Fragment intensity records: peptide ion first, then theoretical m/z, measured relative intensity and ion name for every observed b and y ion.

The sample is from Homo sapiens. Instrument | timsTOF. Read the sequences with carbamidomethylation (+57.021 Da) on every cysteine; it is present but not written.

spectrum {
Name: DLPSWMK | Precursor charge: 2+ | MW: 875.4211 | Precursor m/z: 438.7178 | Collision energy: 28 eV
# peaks
278.153 = 46 y2
464.233 = 79 y3
551.265 = 18 y4
648.317 = 100 y5
730.323 = 31 b6
}

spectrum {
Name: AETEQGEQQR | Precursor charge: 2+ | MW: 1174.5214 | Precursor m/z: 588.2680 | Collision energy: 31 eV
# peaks
431.177 = 100 b4
617.300 = 61 y5
745.359 = 83 y6
874.401 = 31 y7
975.449 = 25 y8
}

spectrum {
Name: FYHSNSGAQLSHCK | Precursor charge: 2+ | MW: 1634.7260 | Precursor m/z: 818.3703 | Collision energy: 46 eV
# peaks
307.143 = 100 y2
311.139 = 59 b2
444.202 = 35 y3
448.198 = 92 b3
531.234 = 15 y4
535.230 = 51 b4
644.318 = 35 y5
649.273 = 33 b5
736.305 = 50 b6
772.377 = 26 y6
793.326 = 20 b7
843.414 = 37 y7
864.363 = 14 b8
900.436 = 41 y8
987.468 = 39 y9
1101.511 = 36 y10
1105.506 = 30 b10
1188.543 = 71 y11
1192.538 = 29 b11
1325.602 = 50 y12
}

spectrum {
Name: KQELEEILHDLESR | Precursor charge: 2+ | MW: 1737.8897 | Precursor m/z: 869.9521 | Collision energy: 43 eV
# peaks
262.151 = 43 y2
386.203 = 6 b3
391.194 = 25 y3
499.287 = 18 b4
504.278 = 25 y4
619.305 = 19 y5
628.330 = 9 b5
756.363 = 24 y6
757.373 = 23 b6
869.448 = 23 y7
870.457 = 100 b7
982.532 = 20 y8
983.541 = 21 b8
1111.574 = 5 y9
1120.600 = 8 b9
1235.627 = 20 b10
1240.617 = 13 y10
}

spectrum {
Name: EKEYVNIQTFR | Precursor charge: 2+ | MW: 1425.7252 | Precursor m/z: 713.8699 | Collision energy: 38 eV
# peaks
258.145 = 30 b2
387.187 = 100 b3
423.235 = 27 y3
550.251 = 57 b4
551.294 = 86 y4
649.319 = 49 b5
664.378 = 13 y5
763.362 = 27 b6
778.421 = 65 y6
876.446 = 43 b7
877.489 = 39 y7
1040.552 = 61 y8
1169.595 = 36 y9
}

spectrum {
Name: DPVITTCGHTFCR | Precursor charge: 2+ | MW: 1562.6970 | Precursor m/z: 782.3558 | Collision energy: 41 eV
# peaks
213.087 = 30 b2
312.155 = 100 b3
425.239 = 70 b4
482.218 = 45 y3
583.266 = 28 y4
627.335 = 32 b6
720.325 = 49 y5
777.346 = 25 y6
787.365 = 15 b7
937.377 = 20 y7
981.446 = 13 b9
1139.472 = 56 y9
1252.556 = 34 y10
1351.625 = 19 y11
}

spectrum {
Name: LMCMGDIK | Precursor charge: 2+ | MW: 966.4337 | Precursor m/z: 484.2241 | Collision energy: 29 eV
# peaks
375.224 = 11 y3
405.162 = 30 b3
432.245 = 31 y4
563.286 = 100 y5
723.316 = 100 y6
854.357 = 34 y7
}

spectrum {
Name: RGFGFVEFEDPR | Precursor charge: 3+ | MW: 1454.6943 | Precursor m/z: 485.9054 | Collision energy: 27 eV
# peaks
272.172 = 39 y2
387.199 = 44 y3
418.220 = 30 b4
516.241 = 33 y4
565.288 = 100 b5
663.310 = 64 y5
664.357 = 49 b6
792.352 = 55 y6
793.399 = 52 b7
891.421 = 30 y7
}